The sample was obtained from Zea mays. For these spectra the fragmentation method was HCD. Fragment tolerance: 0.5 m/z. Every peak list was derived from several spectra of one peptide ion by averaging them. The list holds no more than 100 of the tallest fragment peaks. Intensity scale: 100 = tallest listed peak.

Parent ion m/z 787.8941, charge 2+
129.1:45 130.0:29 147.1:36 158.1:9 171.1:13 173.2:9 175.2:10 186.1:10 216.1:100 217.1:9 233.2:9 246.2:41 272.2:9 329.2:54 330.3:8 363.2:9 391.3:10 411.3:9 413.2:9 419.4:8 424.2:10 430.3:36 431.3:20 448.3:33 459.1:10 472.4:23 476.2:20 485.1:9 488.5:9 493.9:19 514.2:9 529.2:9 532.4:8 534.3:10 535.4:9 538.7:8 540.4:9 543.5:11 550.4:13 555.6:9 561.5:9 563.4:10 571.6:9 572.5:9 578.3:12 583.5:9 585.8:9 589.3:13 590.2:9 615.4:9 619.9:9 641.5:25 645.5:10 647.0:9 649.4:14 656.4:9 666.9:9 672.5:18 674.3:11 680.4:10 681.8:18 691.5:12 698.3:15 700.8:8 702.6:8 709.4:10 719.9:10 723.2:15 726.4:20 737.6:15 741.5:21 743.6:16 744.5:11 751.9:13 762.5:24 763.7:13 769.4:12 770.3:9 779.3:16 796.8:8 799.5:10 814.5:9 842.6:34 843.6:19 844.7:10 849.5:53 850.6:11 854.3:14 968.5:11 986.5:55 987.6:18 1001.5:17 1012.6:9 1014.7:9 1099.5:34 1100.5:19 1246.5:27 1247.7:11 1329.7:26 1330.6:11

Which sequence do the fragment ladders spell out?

The neutral mass calculated from the precursor m/z 787.8941 and charge 2+ is 1573.774 Da.

From a start of water plus a proton (19.018), the y ions read from the C-terminal end:
y1 147.1: +128.1 = K/Q
y2 246.2: +99.1 = V
y4 448.3: +202.1 = possibly A + M, or C + V, or D + S, or T + T
y5 563.4: +115.1 = D
y6 691.5: +128.1 = K/Q
y7 762.5: +71.0 = A
y8 849.5: +87.0 = S
y9 986.5: +137.0 = H
y10 1099.5: +113.0 = L/I
y11 1246.5: +147.0 = F
The whole peptide (MH+) lies 328.3 above the last y ion, matching residues left unassigned

b ions in order from the N-terminus, measured from a proton (1.007):
b2 216.1: +215.1 = possibly K/Q + S, or N + T
b3 329.2: +113.1 = L/I
b4 476.2: +147.0 = F
b5 589.3: +113.1 = L/I
b6 726.4: +137.1 = H
b? 1012.6: +286.2 = residues left unassigned
b? 1329.7: +317.1 = possibly M + W
Gap from the last b ion to MH+ - H2O: 227.1 = possibly A + R, or K/Q + V, or L/I + N

Reading, N- to C-terminus: [215.1 Da]LFLHSA(K/Q)D[202.1 Da]V(K/Q) (unresolved stretches are given as masses). Each L may be isoleucine.

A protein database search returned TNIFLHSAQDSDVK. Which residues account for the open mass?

215.1 Da is TN, whose residues add up to 215.091.
202.1 Da is SD, whose residues add up to 202.059.
The whole peptide comes to 1573.774 Da, against 1573.774 measured.

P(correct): 0.99
Interpreted peaks: 129.1 -> y1-H2O, 147.1 -> y1, 216.1 -> b2, 246.2 -> y2, 329.2 -> b3, 430.3 -> y4-H2O, 448.3 -> y4, 476.2 -> b4, 493.9 -> y9²⁺, 550.4 -> y10²⁺, 563.4 -> y5, 589.3 -> b5, 674.3 -> y6-NH3, 680.4 -> y12²⁺, 691.5 -> y6, 709.4 -> b6-NH3, 726.4 -> b6, 737.6 -> y13²⁺, 762.5 -> y7, 763.7 -> y7+i, 849.5 -> y8, 850.6 -> y8+i, 968.5 -> y9-H2O, 986.5 -> y9, 987.6 -> y9+i, 1012.6 -> b9, 1099.5 -> y10, 1100.5 -> y10+i, 1246.5 -> y11, 1247.7 -> y11+i, 1329.7 -> b12, 1330.6 -> b12+i